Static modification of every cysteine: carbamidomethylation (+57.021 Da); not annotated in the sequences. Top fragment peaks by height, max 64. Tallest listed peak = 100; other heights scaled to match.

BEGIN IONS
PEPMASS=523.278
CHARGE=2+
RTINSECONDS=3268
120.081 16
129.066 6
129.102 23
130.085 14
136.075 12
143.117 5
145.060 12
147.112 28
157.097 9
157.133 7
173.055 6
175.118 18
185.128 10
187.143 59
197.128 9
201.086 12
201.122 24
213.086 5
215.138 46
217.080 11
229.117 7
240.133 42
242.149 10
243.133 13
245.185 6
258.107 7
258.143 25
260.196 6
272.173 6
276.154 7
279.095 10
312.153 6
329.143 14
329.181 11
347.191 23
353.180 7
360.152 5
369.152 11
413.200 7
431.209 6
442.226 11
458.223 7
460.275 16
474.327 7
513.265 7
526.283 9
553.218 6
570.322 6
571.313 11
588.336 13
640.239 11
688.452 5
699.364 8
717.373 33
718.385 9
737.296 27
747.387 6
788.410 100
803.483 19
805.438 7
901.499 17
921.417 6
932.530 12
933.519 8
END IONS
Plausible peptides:
* (+43.01)-TIAEQLAEK - 99%
Modifications: carbamylation on the N-terminus
Calculated monoisotopic mass: 1044.5451 Da
Backbone bonds with an ion: 8 of 8
Organism: Homo sapiens
Precursor neutral mass: 1044.541 Da
Order not fixed by the main ion series: none
Peak labels:
- 129.102: y1-H2O
- 130.085: y1-NH3
- 145.060: b1
- 147.112: y1
- 157.133: int IA-CO
- 185.128: int IA
- 201.086: int AE
- 240.133: b2-H2O
- 242.149: int QL
- 258.107: int EQ
- 258.143: b2
- 276.154: y2
- 329.143: int AEQ
- 329.181: b3
- 347.191: y3
- 442.226: int IAEQ
- 458.223: b4
- 460.275: y4
- 570.322: y5-H2O
- 588.336: y5
- 699.364: b6
- 717.373: y6
- 788.410: y7
- 901.499: y8

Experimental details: The specimen is from Homo sapiens. Conditions of this sample: run type: fraction series; strain: HEK293; material: cells; dose: 1 mg peptide; fraction: 01. Digestion protease: trypsin. Frag. method: HCD.